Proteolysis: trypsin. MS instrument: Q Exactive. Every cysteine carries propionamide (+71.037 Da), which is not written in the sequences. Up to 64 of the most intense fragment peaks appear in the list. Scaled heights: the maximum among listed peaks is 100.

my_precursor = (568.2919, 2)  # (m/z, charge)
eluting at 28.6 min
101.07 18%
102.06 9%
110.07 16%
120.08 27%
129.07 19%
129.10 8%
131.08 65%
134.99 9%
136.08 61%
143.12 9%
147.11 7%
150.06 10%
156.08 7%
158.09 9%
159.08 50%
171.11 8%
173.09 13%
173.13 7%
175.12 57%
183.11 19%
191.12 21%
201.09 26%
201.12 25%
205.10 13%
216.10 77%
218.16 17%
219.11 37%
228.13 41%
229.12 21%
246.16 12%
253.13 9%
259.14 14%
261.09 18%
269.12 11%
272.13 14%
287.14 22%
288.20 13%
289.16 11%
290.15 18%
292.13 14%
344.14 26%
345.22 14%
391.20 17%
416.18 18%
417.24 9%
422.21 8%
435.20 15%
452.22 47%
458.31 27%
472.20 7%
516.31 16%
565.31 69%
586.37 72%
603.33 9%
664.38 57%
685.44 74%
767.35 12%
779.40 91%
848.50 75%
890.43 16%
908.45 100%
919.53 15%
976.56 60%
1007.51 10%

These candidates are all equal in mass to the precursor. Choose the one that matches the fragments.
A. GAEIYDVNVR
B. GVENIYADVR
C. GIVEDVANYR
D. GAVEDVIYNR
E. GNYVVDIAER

Option D.

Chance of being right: 99%
Fragment matches: {"a2": 101.07, "imm. E": 102.06, "b2": 129.07, "imm. Y": 136.08, "y1-NH3": 158.09, "y1": 175.12, "b3": 228.13, "y2-NH3": 272.13, "y2": 289.16, "int VED": 344.14, "int IYN": 391.20, "y3-NH3": 435.20, "y3": 452.22, "b5": 472.20, "y4": 565.31, "y5": 664.38, "y6": 779.40, "y7-H2O": 890.43, "y7": 908.45, "y8": 1007.51}
Likely interfering peptide: SAGAYVQIVAR/2 at m/z 567.82, with b2 159.08, b3 216.10, y2 246.16, b4 287.14, y3 345.22, y4 458.31, y5 586.37, y6 685.44, y7 848.50, y8 919.53, y9 976.56